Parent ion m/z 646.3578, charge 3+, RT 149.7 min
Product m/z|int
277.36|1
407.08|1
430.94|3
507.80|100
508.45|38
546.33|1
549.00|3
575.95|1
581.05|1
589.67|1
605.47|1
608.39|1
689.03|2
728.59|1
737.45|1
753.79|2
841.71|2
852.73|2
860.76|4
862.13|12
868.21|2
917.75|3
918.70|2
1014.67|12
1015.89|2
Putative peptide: TLGVRPEDDLLFTVFSK [90%]
PTMs: none | Molecular formula: C89H141N21O27 | Error: +10.8 ppm | Intensity explained: 9% | Source protein: Plexin-A4 (PLXNA4, A0AAA9T2L8) | Protein positions: 324-340 | Organism: Bos taurus | Observed mass: 1936.052 Da | Order not fixed by the main ion series: T1-L2, G3-L10, L11-K17
Fragment matches: 841.71 -> y7, 862.13 -> y15++, 549.00 -> b10++

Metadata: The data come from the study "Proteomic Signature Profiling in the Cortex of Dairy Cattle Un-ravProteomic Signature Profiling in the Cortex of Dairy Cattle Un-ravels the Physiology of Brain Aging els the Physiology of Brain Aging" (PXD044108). Source organism: Bos taurus. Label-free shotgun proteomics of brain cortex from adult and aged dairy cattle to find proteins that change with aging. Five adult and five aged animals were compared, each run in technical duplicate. Proteins were proteolysed with trypsin. Fragmentation was carried out by CID, with LTQ Orbitrap as the instrument. Fragment tolerance: 0.5 m/z.